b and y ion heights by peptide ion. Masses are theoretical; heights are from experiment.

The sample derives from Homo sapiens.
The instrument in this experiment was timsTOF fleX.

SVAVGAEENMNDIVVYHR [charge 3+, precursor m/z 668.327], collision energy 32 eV
873.42 901 y15(2+)
901.49 999 y7
908.94 770 y16(2+)
958.47 802 y17(2+)
988.44 475 b10
1015.53 164 y8

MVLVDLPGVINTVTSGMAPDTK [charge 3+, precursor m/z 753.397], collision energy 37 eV
662.32 508 y6
667.83 999 y13(2+)
719.34 423 y7
907.42 169 y9
924.52 999 b9
1006.49 593 y10
1221.58 169 y12

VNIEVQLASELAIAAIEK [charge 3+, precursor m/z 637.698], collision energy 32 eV
683.37 153 b6
796.46 168 b7
828.52 473 y8
849.49 244 y16(2+)
867.49 381 b8
906.51 198 y17(2+)
954.53 412 b9
957.56 183 y9
1044.59 999 y10
1083.57 435 b10
1115.63 343 y11

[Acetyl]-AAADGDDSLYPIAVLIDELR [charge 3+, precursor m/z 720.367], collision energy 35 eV
745.26 119 b8
857.51 285 y7
928.55 262 y8
1041.63 143 y9
1138.68 999 y10